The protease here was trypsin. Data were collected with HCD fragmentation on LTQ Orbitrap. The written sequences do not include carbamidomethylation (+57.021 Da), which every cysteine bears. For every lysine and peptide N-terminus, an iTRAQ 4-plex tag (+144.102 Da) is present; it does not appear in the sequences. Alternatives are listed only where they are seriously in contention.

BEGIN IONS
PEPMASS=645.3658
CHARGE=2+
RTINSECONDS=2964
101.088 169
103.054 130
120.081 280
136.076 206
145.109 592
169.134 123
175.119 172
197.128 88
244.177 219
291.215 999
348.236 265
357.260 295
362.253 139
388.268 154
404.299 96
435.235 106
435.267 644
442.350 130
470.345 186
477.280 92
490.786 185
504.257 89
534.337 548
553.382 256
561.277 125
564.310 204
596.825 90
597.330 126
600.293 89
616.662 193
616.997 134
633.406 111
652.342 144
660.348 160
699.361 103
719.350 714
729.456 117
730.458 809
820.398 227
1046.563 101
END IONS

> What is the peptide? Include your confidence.
VILTPMTAGSR
Estimated confidence: almost certain, 99%

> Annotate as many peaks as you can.
  145.109 intact tag
  175.119 y1+
  244.177 b1+
  357.260 b2+
  442.350 a3+
  470.345 b3+
  553.382 b4-H2O+
  719.350 y7+
  820.398 y8+
  1046.563 y10+

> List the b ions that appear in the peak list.
b1, b2 and b3.

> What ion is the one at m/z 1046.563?
At m/z 1046.563 the ion is y10+, which denotes the last 10 residues (ILTPMTAGSR), charge 1+.

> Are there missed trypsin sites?
No missed sites.